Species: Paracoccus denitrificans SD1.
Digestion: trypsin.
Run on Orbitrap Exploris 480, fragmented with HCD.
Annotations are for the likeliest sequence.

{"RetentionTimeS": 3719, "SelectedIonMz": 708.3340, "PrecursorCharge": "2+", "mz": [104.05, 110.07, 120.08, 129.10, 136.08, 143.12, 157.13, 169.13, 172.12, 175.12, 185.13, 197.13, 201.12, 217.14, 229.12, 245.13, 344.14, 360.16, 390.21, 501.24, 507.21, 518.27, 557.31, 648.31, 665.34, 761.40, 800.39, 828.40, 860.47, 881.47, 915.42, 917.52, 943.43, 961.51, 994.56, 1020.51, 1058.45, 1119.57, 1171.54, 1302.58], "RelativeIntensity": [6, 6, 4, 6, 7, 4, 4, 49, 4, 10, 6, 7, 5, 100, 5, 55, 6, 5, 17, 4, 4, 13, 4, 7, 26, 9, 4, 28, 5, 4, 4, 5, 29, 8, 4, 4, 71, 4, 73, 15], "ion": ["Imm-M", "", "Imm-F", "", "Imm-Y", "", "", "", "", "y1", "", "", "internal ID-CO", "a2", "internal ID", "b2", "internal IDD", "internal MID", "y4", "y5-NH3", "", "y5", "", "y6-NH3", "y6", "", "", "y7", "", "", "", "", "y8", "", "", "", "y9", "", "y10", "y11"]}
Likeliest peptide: IMIDDYFQGGTR 0.99
Calculated mass: 1414.6551 Da
Matched intensity: 77%
Backbone bonds with an ion: 9 of 11
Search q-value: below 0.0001
Precursor neutral mass: 1414.653 Da
Order not fixed by the main ion series: G9-T11
Another precursor seems to contribute: GNELKPEIIIVDQDGEPVR (3+, m/z 707.71): y5 (557.31) | y7 (800.39) | b8 (881.47) | y8 (915.42) | b9 (994.56)